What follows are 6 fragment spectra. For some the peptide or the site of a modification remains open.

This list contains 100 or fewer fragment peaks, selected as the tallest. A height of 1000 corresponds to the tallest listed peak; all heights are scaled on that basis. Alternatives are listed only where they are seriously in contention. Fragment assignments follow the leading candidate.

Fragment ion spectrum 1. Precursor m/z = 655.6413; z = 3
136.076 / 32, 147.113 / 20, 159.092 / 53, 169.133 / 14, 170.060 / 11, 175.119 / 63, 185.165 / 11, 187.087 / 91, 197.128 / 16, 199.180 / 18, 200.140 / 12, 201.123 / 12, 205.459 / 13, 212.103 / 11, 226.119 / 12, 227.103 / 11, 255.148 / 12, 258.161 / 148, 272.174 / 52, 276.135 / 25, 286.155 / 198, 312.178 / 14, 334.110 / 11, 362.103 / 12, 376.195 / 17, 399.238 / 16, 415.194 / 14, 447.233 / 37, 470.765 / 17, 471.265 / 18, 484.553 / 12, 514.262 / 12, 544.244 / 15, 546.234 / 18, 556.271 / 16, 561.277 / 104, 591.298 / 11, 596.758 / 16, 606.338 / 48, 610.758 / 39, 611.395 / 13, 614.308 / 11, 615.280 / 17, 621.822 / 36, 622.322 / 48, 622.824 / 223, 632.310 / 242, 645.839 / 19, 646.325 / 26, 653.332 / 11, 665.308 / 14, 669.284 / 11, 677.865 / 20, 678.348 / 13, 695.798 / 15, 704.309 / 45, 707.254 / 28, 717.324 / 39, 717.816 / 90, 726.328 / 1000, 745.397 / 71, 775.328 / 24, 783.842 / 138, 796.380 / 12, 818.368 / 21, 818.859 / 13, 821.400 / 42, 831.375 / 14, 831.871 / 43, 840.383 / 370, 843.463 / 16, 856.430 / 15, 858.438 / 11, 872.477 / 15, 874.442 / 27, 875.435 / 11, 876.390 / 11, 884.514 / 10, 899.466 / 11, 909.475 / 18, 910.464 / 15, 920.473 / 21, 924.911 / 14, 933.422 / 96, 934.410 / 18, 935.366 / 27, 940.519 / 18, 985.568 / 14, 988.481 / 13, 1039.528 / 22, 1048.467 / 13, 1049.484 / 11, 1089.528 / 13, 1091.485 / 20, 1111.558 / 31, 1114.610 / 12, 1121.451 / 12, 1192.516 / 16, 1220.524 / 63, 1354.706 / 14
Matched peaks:
ion	m/z
y1	175.119
y3	376.195
y4	447.233
y5	561.277
y6	632.310
y7	745.397
y8	874.442
y9	988.481
y10	1089.528
y13^2+	726.328
y14^2+	783.842
y15^2+	840.383
y16^2+	933.422
b2	286.155
b3	399.238
b4	514.262
b7	876.390
b9	1091.485
b10	1220.524
y5-17	544.244
y6-18	614.308
y6-17	615.280
y8-18	856.430
y12-17^2+	669.284
y13-18^2+	717.324
y13-17^2+	717.816
y14-17^2+	775.328
y15-18^2+	831.375
y15-17^2+	831.871
y16-17^2+	924.911
a2	258.161
internal-PN	212.103
internal-WLD	415.194
imm W	159.092
Rank 1: VWLDPNETNEIANANSR and a sodium ion in place of a proton (+21.982 Da), position not fixed by the fragments
Conf.: 0.90
Other contenders: none in contention
Organism: Homo sapiens | Precursor neutral mass: 1963.902 Da

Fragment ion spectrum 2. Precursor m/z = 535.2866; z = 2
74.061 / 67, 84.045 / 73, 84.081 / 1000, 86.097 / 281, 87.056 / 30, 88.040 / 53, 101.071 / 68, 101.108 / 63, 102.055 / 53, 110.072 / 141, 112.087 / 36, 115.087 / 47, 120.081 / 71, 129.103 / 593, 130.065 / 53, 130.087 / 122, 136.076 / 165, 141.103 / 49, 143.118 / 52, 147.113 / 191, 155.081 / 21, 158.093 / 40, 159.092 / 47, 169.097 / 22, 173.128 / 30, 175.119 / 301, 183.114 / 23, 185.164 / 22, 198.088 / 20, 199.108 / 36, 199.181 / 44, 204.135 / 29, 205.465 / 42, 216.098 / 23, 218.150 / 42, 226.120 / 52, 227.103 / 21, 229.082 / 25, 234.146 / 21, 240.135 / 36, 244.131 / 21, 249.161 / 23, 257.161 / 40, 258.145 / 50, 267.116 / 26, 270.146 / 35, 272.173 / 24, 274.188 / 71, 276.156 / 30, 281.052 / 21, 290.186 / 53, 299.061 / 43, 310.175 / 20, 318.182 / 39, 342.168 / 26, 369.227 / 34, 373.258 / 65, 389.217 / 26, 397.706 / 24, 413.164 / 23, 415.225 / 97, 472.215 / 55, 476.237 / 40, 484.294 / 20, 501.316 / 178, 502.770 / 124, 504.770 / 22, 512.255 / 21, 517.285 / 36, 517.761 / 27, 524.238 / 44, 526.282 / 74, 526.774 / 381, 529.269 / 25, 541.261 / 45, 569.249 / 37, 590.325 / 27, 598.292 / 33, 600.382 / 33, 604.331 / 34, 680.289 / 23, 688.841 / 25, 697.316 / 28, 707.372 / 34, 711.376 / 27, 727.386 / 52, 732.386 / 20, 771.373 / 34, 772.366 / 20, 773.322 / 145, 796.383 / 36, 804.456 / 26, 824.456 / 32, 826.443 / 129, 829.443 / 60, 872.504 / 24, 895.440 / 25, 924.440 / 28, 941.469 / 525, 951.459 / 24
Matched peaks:
ion	m/z
y1	175.119
y2	274.188
y3	373.258
y4	501.316
y5	600.382
y7	826.443
y8	941.469
b2	244.131
b5	569.249
b6	697.316
b7	796.383
b8	895.440
y1-17	158.093
y2-17	257.161
y4-17	484.294
y8-17	924.440
b2-18	226.120
b2-17	227.103
b6-17	680.289
a1	101.108
a5	541.261
prec-18^2+	526.282
prec-17^2+	526.774
imm E-18	84.045
imm K-17	84.081
imm D	88.040
imm Q	101.071
imm E	102.055
imm R-17	112.087
Rank 1: KDD[-18.0106]EVQVVR
Conf.: 0.65
Other contenders: KDDE[-18.0106]VQVVR (prob. 0.25)
The fragments leave the site open.
Precursor neutral mass: 1068.559 Da

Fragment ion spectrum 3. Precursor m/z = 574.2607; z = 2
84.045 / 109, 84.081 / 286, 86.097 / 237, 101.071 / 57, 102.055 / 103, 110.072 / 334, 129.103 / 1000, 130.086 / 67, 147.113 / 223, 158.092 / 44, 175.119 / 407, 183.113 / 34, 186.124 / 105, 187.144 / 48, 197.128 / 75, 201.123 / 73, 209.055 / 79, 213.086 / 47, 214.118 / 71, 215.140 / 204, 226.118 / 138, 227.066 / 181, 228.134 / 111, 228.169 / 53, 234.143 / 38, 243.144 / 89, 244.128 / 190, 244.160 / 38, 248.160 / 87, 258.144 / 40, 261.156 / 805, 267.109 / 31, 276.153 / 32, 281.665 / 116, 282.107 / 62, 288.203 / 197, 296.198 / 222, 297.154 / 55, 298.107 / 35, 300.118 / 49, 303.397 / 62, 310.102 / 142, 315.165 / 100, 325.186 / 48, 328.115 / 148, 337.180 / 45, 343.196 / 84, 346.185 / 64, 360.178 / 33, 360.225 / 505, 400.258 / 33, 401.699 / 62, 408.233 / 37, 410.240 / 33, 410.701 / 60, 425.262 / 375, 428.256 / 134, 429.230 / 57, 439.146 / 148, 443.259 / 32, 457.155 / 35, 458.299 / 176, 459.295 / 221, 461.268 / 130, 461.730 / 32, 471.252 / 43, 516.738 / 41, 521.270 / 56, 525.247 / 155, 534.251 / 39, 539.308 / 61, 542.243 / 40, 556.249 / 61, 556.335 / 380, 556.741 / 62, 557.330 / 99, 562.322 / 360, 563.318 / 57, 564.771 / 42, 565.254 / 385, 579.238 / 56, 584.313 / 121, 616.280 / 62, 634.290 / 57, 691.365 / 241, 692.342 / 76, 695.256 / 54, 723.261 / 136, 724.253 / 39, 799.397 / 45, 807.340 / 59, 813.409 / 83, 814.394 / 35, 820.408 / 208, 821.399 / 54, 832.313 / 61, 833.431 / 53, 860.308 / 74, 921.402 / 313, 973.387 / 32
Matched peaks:
ion	m/z
y1	175.119
y2	288.203
y3	425.262
y4	562.322
y4^2+	281.665
y5	691.365
y5^2+	346.185
y6	820.408
y6^2+	410.701
b2	227.066
b3	328.115
b4	457.155
b6	723.261
b7	860.308
b8	973.387
y1-17	158.092
y3-17	408.233
y5-18^2+	337.180
y6-18^2+	401.699
b2-18	209.055
b3-18	310.102
b4-18	439.146
a1	84.045
a3	300.118
prec-18^2+	565.254
imm L/I	86.097
imm E	102.055
imm H	110.072
Rank 1: [-18.0106]-EDTEEHHLR
Conf.: 0.70
Other contenders: none in contention
Precursor neutral mass: 1146.507 Da

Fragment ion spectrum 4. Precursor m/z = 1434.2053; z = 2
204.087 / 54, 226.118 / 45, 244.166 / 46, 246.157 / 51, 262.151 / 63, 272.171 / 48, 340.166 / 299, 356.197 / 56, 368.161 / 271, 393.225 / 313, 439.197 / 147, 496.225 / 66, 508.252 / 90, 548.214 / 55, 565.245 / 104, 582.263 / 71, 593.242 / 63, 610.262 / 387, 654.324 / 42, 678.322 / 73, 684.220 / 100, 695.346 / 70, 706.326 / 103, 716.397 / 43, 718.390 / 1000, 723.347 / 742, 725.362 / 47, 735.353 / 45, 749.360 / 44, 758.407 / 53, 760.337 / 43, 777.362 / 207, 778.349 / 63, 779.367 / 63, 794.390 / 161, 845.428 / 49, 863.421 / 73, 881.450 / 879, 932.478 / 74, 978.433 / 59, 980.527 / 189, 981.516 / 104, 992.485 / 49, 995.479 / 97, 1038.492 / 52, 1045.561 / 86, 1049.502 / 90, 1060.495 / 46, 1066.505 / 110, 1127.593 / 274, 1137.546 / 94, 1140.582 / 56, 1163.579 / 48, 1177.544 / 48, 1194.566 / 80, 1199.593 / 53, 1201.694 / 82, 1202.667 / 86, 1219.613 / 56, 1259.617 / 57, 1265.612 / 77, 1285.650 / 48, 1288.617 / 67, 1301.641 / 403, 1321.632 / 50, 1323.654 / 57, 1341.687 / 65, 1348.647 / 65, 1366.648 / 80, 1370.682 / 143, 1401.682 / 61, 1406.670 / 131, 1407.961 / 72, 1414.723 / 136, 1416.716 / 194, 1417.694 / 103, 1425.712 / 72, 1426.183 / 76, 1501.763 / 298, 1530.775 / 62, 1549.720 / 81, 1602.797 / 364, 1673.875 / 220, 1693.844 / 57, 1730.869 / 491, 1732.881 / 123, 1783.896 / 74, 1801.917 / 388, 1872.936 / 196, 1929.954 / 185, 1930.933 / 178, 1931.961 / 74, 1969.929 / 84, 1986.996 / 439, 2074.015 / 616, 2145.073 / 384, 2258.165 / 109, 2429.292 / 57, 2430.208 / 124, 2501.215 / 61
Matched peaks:
ion	m/z
y2	246.157
y3	393.225
y4	508.252
y6	718.390
y7	881.450
y8	980.527
y9	1127.593
y10	1301.641
y11	1414.723
y12	1501.763
y13	1602.797
y15	1730.869
y16	1801.917
y17	1872.936
y18	1929.954
y19	1986.996
y20	2074.015
y21	2145.073
y22	2258.165
b2	368.161
b3	439.197
b4	496.225
b5	610.262
b6	723.347
b7	794.390
b11	1066.505
b12	1137.546
b13	1194.566
b14	1265.612
b15	1366.648
y16-18	1783.896
b5-17	593.242
b6-17	706.326
b7-17	777.362
b8-18	863.421
b10-17	978.433
b13-17	1177.544
b15-18	1348.647
b17-17	1549.720
b20-17	1969.929
a2	340.166
internal-AGNL	356.197
Rank 1: [+57.0215]-YFAGNLASGGAAGATSLC[+71.0371]FVYPLDFAR
Conf.: 0.40
Other contenders: none in contention
Precursor neutral mass: 2866.396 Da

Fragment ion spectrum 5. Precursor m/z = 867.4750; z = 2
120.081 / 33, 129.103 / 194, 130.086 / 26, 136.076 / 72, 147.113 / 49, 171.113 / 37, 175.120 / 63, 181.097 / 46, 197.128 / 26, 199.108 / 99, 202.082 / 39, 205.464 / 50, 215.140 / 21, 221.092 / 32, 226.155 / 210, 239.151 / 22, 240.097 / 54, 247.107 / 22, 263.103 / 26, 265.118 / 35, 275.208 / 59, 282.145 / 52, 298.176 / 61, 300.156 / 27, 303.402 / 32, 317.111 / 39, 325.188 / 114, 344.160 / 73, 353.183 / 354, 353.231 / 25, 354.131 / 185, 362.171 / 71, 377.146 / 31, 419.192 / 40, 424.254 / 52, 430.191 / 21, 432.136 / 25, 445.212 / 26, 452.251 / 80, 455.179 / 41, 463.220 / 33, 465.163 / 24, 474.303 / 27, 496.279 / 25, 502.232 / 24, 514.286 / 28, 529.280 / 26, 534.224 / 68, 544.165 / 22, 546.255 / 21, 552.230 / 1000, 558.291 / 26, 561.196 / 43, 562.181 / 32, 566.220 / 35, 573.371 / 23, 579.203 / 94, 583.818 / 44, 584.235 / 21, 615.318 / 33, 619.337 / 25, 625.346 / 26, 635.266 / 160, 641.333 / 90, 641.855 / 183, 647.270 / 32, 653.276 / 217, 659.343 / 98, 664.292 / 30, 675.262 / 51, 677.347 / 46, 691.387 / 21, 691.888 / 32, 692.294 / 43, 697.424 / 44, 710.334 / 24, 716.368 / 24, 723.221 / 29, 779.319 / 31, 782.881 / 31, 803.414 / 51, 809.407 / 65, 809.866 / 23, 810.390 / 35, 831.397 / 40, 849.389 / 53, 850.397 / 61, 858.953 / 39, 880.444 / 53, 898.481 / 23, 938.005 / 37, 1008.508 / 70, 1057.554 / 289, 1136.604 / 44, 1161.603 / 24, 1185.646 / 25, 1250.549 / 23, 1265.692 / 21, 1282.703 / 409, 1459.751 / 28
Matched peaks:
ion	m/z
y1	147.113
y2	275.208
y4	474.303
y5	573.371
y9	1057.554
y9^2+	529.280
y10	1185.646
y11	1282.703
y11^2+	641.855
y12^2+	691.387
b2	240.097
b3	353.183
b4	452.251
b13	1459.751
y1-18	129.103
y1-17	130.086
a3	325.188
a4	424.254
internal-EVA-18	282.145
internal-EVA	300.156
internal-PKPEEE	710.334
y12^2+ isotope	691.888
Rank 1: [-18.0106]-EQIVPKPEEEVAQKK
Conf.: 0.70
Other contenders: none in contention
Precursor neutral mass: 1732.935 Da

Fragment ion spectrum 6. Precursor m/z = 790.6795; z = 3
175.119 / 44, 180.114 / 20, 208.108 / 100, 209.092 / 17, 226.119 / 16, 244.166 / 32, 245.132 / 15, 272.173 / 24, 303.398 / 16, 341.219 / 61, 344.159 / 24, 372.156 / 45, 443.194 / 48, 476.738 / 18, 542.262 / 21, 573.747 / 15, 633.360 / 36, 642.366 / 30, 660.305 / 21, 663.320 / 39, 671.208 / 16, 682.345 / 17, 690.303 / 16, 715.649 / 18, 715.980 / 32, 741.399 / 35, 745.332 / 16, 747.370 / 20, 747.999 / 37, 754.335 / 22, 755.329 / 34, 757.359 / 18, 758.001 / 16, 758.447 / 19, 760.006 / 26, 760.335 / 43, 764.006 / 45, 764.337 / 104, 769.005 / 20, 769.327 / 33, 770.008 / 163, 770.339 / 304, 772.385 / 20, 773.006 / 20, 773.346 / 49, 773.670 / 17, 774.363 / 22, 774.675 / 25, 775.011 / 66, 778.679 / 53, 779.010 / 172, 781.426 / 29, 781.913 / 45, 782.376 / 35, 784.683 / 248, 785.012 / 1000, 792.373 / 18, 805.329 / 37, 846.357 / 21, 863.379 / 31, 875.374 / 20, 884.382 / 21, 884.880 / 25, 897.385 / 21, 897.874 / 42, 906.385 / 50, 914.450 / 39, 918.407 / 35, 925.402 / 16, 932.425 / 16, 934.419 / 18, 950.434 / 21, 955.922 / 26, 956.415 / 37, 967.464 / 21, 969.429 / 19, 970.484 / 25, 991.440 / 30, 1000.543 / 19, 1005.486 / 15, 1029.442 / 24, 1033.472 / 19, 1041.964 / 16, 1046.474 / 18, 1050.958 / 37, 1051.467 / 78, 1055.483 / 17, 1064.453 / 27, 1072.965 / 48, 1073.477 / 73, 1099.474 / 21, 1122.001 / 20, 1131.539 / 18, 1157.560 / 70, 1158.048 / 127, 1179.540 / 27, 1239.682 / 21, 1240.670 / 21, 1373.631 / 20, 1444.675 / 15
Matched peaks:
ion	m/z
y1	175.119
y6	663.320
y7	792.373
y9	950.434
y10	1051.467
y11	1179.540
y13	1373.631
y14	1444.675
y17^2+	906.385
y18^2+	955.922
y19^2+	991.440
y20^2+	1072.965
y20^3+	715.649
y21^3+	747.999
b2	226.119
b14^2+	754.335
b17^2+	897.874
y7-18	774.363
y9-18	932.425
y10-18	1033.472
y17-18^2+	897.385
y20-17^2+	1064.453
b2-18	208.108
b2-17	209.092
b3-17	372.156
b4-17	443.194
b5-17	542.262
b14-18^2+	745.332
prec-18^3+	784.683
prec-17^3+	785.012
y20^3+ isotope	715.980
y18^2+ isotope	956.415
Rank 1: QPYAVSELAGHQTSAESWGTGR, carrying a calcium ion in place of two protons (+37.947 Da) at an undetermined site
Conf.: 0.90
Other contenders: none in contention
Organism: Homo sapiens | Precursor neutral mass: 2369.017 Da

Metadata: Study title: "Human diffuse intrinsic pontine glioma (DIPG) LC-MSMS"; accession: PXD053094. This one is from Homo sapiens. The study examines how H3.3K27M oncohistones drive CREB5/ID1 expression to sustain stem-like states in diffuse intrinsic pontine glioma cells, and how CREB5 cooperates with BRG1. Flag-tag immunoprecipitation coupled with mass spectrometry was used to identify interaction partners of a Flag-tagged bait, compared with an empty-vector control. Conditions of this sample: material: anti-Flag immunoprecipitate from whole-cell lysate; extract: Flag affinity pull-down, SDS-PAGE gel bands. The peptides come from proteins digested with trypsin. Instrument: Q Exactive HF, HCD.